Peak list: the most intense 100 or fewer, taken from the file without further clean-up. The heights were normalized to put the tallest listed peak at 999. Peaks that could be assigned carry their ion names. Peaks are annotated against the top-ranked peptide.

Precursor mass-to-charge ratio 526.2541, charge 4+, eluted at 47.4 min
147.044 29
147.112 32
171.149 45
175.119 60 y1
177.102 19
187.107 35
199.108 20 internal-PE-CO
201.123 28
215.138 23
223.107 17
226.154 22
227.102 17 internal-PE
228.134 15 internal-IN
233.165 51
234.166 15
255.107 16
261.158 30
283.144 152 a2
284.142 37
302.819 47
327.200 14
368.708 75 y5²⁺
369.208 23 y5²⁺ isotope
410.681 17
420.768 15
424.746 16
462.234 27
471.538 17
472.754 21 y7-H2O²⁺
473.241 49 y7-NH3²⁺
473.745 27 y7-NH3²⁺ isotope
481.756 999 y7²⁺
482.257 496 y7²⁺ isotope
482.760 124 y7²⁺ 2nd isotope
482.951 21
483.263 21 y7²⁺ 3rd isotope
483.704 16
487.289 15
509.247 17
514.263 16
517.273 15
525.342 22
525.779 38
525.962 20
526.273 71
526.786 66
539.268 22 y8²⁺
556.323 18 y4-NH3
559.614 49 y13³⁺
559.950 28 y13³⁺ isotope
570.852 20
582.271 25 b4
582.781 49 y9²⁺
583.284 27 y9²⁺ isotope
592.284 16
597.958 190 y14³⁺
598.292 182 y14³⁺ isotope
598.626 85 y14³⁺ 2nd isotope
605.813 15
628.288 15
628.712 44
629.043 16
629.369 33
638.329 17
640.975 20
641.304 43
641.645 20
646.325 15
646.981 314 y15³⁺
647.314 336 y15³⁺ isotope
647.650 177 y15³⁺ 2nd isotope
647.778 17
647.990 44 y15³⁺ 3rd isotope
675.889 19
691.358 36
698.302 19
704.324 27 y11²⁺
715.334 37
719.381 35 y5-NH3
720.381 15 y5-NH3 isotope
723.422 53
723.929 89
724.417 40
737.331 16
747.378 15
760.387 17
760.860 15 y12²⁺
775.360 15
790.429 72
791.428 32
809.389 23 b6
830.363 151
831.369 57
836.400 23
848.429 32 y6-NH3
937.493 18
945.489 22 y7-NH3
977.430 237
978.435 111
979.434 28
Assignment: YFDRINESDPEYLRER
Match confidence: 0.99
Next best: none
PTMs: none | Monoisotopic mass: 2100.9865 Da | Precursor mass error: +0.4 ppm | Share of listed intensity explained: 63% | Backbone bonds with an ion: 11 of 15 | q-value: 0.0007 | Taxon: Mus musculus | Neutral mass: 2100.987 Da

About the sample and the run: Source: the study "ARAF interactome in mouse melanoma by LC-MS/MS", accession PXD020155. Material from Mus musculus was analysed. Conditions of this sample: strain: NRAS-mutated mouse melanoma cells; material: cultured melanoma cells; medium: HAM F-12 with 10% fetal bovine serum; extract: anti-ARAF immunoprecipitation, on-bead tryptic digest. Peptides were generated by digestion with trypsin. Spectra were acquired by HCD fragmentation; the instrument was Q Exactive HF-X.